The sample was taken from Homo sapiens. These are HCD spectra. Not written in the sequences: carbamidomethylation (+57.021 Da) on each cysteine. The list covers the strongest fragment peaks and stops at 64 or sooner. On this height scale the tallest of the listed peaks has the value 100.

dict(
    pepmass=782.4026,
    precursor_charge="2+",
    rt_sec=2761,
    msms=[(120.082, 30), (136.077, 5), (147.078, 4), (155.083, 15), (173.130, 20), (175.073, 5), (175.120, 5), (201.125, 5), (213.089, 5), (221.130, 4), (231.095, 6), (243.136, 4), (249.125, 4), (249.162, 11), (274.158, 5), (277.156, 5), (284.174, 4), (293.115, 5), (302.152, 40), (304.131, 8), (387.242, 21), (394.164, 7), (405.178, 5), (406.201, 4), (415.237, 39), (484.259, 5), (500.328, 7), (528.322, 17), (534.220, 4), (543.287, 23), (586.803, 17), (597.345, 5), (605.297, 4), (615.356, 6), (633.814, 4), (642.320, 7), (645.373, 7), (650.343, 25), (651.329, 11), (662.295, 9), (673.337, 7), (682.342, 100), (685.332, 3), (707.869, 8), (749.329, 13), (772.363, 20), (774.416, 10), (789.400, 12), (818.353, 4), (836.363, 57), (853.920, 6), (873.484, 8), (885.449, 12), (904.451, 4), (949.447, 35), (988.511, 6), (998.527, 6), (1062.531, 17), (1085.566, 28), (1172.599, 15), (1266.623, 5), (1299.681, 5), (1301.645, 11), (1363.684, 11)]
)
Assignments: 682.342 is y13^2, 836.363 is y8, 302.152 is internal-PGF, 415.237 is internal-IPGF, 949.447 is y9, 120.082 is imm. F, 650.343 is y13-CH4SO^2, 772.363 is y8-CH4SO, 173.130 is a2, 528.322 is internal-PGFLI, 1062.531 is y10, 155.083 is internal-PG, 749.329 is y7, 885.449 is y9-CH4SO, 1363.684 is y13, 662.295 is y6, 673.337 is y13-H2O^2, 998.527 is y10-CH4SO, 615.356 is b6, 201.125 is b2, 1266.623 is y12, 1299.681 is y13-CH4SO, 175.073 is internal-SS, 597.345 is b6-H2O, 484.259 is b5-H2O, 818.353 is y8-H2O, 633.814 is y12^2, 284.174 is y2, 147.078 is internal-SS-CO, 685.332 is y7-CH4SO
Best match: SIPGFLISSGM(+15.99)SSHK [99%]
PTMs: oxidation on M11 | Chemical formula: C68H110N18O22S | Calculated mass: 1562.7763 Da | Error: +9.2 ppm | Backbone bonds with an ion: 8 of 14 | Organism: Homo sapiens